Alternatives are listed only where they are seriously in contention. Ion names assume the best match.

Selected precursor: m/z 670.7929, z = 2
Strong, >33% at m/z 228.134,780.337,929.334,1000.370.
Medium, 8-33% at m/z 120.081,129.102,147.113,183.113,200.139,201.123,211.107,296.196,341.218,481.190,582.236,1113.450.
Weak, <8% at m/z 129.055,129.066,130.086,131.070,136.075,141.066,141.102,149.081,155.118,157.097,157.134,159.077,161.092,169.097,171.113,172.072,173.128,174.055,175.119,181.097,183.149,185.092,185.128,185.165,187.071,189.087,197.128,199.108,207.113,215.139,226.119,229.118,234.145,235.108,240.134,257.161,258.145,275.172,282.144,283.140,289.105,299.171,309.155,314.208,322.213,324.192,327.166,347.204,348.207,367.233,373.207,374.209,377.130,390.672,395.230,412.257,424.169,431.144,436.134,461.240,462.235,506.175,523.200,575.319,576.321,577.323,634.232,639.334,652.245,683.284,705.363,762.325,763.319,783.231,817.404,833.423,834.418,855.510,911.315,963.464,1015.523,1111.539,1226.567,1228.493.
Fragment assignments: 147.113 = y1, 275.172 = y2, 424.169 = y3, 481.190 = y4, 582.236 = y5, 683.284 = y6, 780.337 = y7, 390.672 = y7^2, 929.334 = y8, 1000.370 = y9, 1113.450 = y10, 228.134 = b2, 341.218 = b3, 412.257 = b4, 129.102 = y1-H2O, 130.086 = y1-NH3, 257.161 = y2-H2O, 258.145 = y2-NH3, 762.325 = y7-H2O, 911.315 = y8-H2O, 211.107 = b2-NH3, 324.192 = b3-NH3, 395.230 = b4-NH3, 200.139 = a2, 141.066 = int(TG-H2O), 157.134 = int(IA-CO), 159.077 = int(TG), 171.113 = int(PT-CO), 181.097 = int(PT-H2O), 185.128 = int(IA), 199.108 = int(PT), 299.171 = int(NIA), 436.134 = int(TGC(+45.99)Q), 506.175 = int(PTTGC(+45.99)), 634.232 = int(PTTGC(+45.99)Q)
Candidates:
#1 LNIAC(+45.99)PTTGC(+45.99)QK, 99%
PTMs: methylthio (MMTS) blocking on C5 and methylthio (MMTS) blocking on C10
Molecular formula: C53H93N15O17S4
Calculated monoisotopic mass: 1339.5757 Da
Precursor error: -3.3 ppm
Matched intensity: 64%
Bond coverage: 10 of 11
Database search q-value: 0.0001

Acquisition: Organism of origin: Marchantia polymorpha. The digestion used trypsin. The instrument was Orbitrap Exploris 480, and the fragmentation method was HCD.